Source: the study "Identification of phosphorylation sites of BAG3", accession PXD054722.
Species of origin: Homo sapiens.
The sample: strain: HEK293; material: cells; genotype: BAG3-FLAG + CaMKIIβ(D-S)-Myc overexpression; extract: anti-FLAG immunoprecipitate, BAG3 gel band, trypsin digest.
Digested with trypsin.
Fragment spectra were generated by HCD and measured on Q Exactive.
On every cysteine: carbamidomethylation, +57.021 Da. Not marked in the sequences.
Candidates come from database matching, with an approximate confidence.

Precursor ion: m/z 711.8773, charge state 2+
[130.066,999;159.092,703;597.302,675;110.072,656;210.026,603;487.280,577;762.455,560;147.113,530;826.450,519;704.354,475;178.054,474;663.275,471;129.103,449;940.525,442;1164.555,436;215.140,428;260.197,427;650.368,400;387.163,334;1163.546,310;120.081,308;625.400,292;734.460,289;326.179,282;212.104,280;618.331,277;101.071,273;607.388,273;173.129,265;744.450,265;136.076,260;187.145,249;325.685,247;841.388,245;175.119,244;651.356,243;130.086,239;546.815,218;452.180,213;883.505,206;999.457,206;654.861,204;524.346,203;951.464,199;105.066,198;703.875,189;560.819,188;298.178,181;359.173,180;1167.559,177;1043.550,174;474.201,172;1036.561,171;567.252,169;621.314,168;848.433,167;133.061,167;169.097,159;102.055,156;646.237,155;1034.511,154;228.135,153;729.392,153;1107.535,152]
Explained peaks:
y1+ +K 147.11
y2+ +I 260.20
y6+ 729.39
y7+ +P 826.45
b3+ +DRD 387.16
b5+ +PL 597.30
b8+ +PPG 848.43
b9+ +W 1034.51
b10+ +E 1163.55
y1-H2O+ 129.10
y1-NH3+ 130.09
a3+ 359.17
imm E 102.06
imm W 159.09
b10+ isotope 1164.56
Suggested sequence: DRDPLPPGWEIK, probability 0.90
PTMs: none | Protein match: BAG family molecular chaperone regulator 3 (BAG3, O95817) | Residues: 18-29